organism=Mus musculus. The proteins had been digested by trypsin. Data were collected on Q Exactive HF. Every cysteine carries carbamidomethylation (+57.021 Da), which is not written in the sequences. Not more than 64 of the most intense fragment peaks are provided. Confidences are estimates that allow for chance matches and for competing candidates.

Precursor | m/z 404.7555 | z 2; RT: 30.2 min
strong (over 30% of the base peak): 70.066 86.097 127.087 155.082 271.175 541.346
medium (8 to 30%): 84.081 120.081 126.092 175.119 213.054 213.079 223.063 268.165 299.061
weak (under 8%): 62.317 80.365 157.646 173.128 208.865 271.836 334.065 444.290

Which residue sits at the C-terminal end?
Arginine, i.e. R.

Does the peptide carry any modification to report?
Yes, this peptide has acetylation on K6.

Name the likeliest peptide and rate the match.
GPLPVK(+42.01)R (very likely)

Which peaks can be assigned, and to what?
70.066	imm. P
86.097	imm. L/I
126.092	imm. K(ac)-NH3
127.087	a2
155.082	b2
175.119	y1
268.165	b3
271.175	y4 2+
444.290	y3
541.346	y4

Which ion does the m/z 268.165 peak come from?
The signal at m/z 268.165 is annotated b3: the first 3 residues (GPL), charge 1+.

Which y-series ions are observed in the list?
y1, y3 and y4.

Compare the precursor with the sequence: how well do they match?
The m/z calculates to 404.7556, so the error is -0.3 ppm.

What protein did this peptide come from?
RNA-binding motif protein, X chromosome (Rbmx, Q9WV02), residues 145 to 151 (shared; other genes: 2).